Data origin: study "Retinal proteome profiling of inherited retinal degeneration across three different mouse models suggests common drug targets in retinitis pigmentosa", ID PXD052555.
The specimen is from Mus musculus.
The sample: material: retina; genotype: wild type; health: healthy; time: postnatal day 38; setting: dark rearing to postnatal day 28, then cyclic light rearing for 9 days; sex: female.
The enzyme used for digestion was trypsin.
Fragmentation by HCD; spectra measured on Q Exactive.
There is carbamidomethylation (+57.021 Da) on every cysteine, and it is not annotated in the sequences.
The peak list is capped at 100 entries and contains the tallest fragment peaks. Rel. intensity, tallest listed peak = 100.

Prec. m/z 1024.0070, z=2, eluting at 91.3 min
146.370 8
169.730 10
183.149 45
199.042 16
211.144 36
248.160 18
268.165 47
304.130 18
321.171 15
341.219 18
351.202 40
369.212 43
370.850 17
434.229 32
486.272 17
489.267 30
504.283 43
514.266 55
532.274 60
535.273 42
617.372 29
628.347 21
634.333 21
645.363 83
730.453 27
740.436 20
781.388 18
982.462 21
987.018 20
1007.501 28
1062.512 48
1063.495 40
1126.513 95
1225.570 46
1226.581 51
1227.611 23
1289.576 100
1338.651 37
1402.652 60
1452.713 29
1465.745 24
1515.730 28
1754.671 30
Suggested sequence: PLGTYILYGSSNM[Oxidation]VTGETK
Reliability: 0.99
Competing matches: n/a
Calculated monoisotopic mass: 2045.9980 Da | Intensity explained: 73% | Bonds covered: 13 of 18 | Stretches of unproven order: P1-L2, G9-S10, S11-N12, G16-E17, T18-K19
Ion assignments: {"183.15": "a2", "211.14": "b2", "248.16": "y2", "268.17": "b3", "341.22": "a4", "351.20": "b4-H2O", "369.21": "b4", "434.23": "y4", "504.28": "a5", "514.27": "b5-H2O", "532.27": "b5", "535.27": "y5", "634.33": "y6", "645.36": "b6", "740.44": "b7-H2O", "781.39": "y7", "982.46": "y9", "1062.51": "y11-CH4SO", "1126.51": "y11", "1225.57": "y12-CH4SO", "1226.58": "y12-CH4SO 13C", "1289.58": "y12", "1338.65": "y13-CH4SO", "1402.65": "y13", "1515.73": "y14"}